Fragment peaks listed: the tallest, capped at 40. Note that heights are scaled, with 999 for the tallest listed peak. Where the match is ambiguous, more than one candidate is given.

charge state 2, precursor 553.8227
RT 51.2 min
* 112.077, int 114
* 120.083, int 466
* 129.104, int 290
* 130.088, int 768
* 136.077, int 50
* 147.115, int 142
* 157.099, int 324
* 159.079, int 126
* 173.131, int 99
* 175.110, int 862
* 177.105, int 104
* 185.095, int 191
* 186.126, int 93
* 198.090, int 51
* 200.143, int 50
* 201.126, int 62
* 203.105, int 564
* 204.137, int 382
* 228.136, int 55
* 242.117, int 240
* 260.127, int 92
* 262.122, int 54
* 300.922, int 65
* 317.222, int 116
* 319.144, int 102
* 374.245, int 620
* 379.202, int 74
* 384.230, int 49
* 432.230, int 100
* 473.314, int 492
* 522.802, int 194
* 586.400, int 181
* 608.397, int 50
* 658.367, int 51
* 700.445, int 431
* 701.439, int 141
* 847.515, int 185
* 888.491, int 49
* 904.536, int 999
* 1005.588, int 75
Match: TTGFNIVGLGK - 99%
PTMs: none
Molecular formula: C50H83N13O15
Calculated mass: 1105.6132 Da
Precursor mass error: +16.0 ppm
Bonds covered: 10 of 10
Observed mass: 1105.631 Da
Order not shown by the fragments: none
Fragment matches: 147.115 (y1); 204.137 (y2); 317.222 (y3); 374.245 (y4); 473.314 (y5); 586.400 (y6); 700.445 (y7); 847.515 (y8); 904.536 (y9); 1005.588 (y10); 203.105 (b2); 260.127 (b3); 129.104 (y1-H2O); 130.088 (y1-NH3); 186.126 (y2-H2O); 185.095 (b2-H2O); 242.117 (b3-H2O); 175.110 (a2); 157.099 (int VG); 159.079 (int TG); 200.143 (int NI-CO); 228.136 (int NI); 262.122 (int FN); 319.144 (int GFN); 384.230 (int NIVG); 432.230 (int GFNI); 120.083 (immonium F)

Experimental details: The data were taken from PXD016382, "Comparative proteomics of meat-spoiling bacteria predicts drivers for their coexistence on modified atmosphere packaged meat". Enzyme: trypsin. Acquisition: HCD on Q Exactive HF-X.